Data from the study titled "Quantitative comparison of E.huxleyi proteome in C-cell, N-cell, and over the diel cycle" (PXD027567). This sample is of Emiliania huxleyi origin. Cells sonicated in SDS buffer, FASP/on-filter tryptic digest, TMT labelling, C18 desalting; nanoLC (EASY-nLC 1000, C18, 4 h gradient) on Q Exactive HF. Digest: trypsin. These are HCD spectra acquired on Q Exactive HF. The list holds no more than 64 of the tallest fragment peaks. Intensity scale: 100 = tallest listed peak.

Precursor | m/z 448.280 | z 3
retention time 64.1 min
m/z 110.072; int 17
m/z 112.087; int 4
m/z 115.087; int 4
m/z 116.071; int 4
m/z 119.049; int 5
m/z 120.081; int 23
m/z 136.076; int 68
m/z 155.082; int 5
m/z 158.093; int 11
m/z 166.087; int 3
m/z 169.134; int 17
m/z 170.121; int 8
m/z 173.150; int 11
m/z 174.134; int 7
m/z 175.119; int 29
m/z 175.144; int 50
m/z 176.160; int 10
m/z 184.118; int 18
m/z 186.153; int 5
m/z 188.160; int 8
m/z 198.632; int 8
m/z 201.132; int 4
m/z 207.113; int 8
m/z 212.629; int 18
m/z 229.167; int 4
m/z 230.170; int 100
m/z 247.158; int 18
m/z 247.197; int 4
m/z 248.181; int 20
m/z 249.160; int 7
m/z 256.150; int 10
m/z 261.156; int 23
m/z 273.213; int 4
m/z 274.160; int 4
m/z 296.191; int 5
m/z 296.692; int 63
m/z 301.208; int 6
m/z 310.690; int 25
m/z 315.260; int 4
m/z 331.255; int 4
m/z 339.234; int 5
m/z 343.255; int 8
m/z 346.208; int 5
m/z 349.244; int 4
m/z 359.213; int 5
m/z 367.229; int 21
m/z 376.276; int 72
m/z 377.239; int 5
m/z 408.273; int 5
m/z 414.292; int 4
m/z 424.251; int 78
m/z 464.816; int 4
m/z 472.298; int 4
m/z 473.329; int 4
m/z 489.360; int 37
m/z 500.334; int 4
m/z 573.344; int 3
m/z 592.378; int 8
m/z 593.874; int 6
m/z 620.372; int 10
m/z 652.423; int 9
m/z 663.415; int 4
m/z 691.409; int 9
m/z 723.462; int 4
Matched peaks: 376.276: y1 +K[TMT6plex], 489.360: y2 +L, 652.423: y3 +Y, 723.462: y4 +A, 367.229: b1 +[TMT6plex]-H, 184.118: b1 2+, 424.251: b2 +G, 212.629: b2 2+, 261.156: b3 2+ +P, 620.372: b4 +V, 310.690: b4 2+, 691.409: b5 +A, 346.208: b5 2+, 339.234: a1, 592.378: a4, 663.415: a5, 155.082: GP internal, 110.072: immonium H, 136.076: immonium Y, 230.170: cleaved tag
Match: [TMT6plex]-HGPVAYLK[TMT6plex]
Probability: 0.99
Calculated mass: 1341.8175 Da
Stretches of unproven order: none